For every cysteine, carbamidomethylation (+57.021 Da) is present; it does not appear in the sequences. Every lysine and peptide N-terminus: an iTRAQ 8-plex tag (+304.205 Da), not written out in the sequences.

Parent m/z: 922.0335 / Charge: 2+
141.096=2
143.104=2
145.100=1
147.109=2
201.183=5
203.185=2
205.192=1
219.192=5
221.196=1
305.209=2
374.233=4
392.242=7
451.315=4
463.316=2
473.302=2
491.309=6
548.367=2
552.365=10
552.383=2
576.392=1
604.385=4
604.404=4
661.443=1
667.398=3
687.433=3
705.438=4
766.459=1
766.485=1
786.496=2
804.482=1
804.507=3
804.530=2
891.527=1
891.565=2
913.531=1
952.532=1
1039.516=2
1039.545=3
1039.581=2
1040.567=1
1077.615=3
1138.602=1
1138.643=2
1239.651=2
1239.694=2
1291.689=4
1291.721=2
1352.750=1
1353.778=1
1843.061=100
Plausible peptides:
* SVLTVSGEVDTK (99%)
Chemical formula: C66[13C]14H139N19[15N]2O27
Calculated monoisotopic mass: 1842.0560 Da
Precursor mass error: -1.9 ppm
Cleavages seen: 10 of 11
Protein match: Mitochondrial outer membrane protein porin (Ahy_Scaffold1g106999, A0A444WU52)
Protein positions: 249-260
Order not shown by the fragments: G7-E8
Identified fragments: 305.209 = tag ion | 392.242 = b(1)+ | 451.315 = y(1)+ | 463.316 = a(2)+ | 473.302 = b(2)-H2O+ | 491.309 = b(2)+ | 552.365 = y(2)+ | 576.392 = a(3)+ | 604.404 = b(3)+ | 667.398 = y(3)+ | 687.433 = b(4)-H2O+ | 705.438 = b(4)+ | 766.459 = y(4)+ | 786.496 = b(5)-H2O+ | 804.507 = b(5)+ | 913.531 = precursor-NH3++ | 952.532 = y(6)+ | 1039.545 = y(7)+ | 1077.615 = b(8)+ | 1138.643 = y(8)+ | 1239.694 = y(9)+ | 1291.689 = b(10)+ | 1352.750 = y(10)+ | 1843.061 = precursor+

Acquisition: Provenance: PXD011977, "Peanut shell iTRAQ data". Organism(s): Arachis hypogaea. Experimental condition: run type: fraction series; material: shell; extract: high-pH reversed-phase peptide fraction; itraq channels: mixed treatment conditions. Digestion protease: trypsin. Instrument of acquisition: TripleTOF 5600.